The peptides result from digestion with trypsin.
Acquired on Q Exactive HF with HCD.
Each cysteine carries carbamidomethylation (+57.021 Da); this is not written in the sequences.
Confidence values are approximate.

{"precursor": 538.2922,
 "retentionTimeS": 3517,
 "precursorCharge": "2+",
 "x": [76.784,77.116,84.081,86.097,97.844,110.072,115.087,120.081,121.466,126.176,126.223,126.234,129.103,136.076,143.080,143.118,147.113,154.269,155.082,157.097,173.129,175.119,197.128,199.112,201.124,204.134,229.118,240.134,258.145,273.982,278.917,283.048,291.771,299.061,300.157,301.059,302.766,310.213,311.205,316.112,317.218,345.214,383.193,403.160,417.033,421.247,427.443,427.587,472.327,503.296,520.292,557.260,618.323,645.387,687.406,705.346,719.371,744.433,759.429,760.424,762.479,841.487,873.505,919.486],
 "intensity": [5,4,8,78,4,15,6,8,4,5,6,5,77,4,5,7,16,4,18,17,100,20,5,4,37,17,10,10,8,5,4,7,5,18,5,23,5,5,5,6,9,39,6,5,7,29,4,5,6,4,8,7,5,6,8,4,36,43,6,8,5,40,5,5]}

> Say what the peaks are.
  147.113 y1
  204.134 y2
  317.218 y3
  503.296 y4
  618.323 y5
  719.371 y6
  919.486 y8
  157.097 b2
  258.145 b3
  240.134 b3-H2O
  129.103 a2
  403.160 internal TDW
  84.081 immonium K-NH3
  86.097 immonium L/I

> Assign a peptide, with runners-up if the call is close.
#1 GVTVTDWLGK - 99%

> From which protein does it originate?
Phosphoenolpyruvate carboxykinase [GTP] (Pepck2, Q7JXB5), residues 398 to 407 (not unique: other genes encoding it, 1).

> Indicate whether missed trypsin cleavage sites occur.
Zero.

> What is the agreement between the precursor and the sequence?
The theoretical m/z is 538.2928, which gives an error of -1.0 ppm.

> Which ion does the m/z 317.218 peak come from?
m/z 317.218 represents y3, namely the last 3 residues (LGK), charge 1+.